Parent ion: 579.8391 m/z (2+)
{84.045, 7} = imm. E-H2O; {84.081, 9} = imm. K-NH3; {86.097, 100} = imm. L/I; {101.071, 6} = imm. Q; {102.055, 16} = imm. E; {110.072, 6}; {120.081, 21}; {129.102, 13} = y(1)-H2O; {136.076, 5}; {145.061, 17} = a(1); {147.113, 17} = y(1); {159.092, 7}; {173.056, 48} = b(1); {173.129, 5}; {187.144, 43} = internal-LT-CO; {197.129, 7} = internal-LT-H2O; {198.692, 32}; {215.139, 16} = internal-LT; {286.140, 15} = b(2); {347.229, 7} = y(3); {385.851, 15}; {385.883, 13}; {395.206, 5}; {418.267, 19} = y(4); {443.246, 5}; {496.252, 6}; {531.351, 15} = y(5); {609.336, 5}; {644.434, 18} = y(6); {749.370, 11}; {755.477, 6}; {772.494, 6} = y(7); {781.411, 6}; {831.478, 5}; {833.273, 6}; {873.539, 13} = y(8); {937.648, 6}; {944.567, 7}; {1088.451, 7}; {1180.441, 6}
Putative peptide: [Carbamyl]-ELTQLLASLK [very likely]
PTMs: carbamylation on the N-terminus
Molecular formula: C51H91N13O17
Calculated mass: 1157.6656 Da
Explained intensity: 68%
Bonds covered: 8 of 9

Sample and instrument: The sample: organism: Treponema phagedenis; material: cell pellet. Proteolysis: trypsin. Measured on Q Exactive.